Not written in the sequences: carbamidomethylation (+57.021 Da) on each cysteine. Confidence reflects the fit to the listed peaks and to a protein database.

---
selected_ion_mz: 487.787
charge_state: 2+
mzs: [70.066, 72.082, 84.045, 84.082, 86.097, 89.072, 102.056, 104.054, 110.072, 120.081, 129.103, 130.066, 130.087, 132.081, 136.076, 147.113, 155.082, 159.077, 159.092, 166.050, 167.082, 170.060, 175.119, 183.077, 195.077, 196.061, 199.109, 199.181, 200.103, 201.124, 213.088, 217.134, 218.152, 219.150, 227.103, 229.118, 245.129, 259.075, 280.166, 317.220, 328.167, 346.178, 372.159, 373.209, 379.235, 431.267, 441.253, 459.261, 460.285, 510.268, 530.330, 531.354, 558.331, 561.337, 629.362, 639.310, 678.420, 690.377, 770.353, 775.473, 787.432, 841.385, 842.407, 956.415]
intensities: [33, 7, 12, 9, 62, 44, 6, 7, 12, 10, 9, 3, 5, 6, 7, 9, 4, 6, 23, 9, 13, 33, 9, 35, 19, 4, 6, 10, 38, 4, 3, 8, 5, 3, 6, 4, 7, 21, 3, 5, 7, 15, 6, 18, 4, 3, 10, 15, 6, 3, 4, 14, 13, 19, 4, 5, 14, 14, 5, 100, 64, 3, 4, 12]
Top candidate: AQPFTLVAK
Confidence in the match: firm, 99%
Runners-up: none in contention
Modified residues: none
Bonds covered: 6 of 8
Order not fixed by the main ion series: A1-Q2, T5-L6
Marked peaks:
  775.473 y7
  86.097 L/I immonium
  200.103 b2
  183.077 b2-NH3
  70.066 P immonium
  346.178 int(PFT)
  459.261 int(PFTL)
  531.354 y5
  678.420 y6
  558.331 int(PFTLV)
  84.045 Q-NH3 immonium
  120.081 F immonium
  147.113 y1
  129.103 y1-H2O
  84.082 K-NH3 immonium
  328.167 int(PFT-H2O)
  72.082 V immonium
  130.087 y1-NH3
  218.152 y2
  317.220 y3
  201.124 y2-NH3
  379.235 y7-H2O++

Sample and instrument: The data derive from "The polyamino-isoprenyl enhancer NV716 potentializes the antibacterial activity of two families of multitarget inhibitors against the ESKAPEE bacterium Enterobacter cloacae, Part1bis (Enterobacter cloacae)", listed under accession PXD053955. Sample from Enterobacter cloacae. Experimental condition: strain: ATCC 23355; material: cell lysate; extract: streptavidin enrichment of click-labelled proteins. The sample was digested using trypsin. For these measurements the instrument was Q Exactive Plus. Processing: isotope clusters collapsed and converted to charge 1; other peaks left as measured.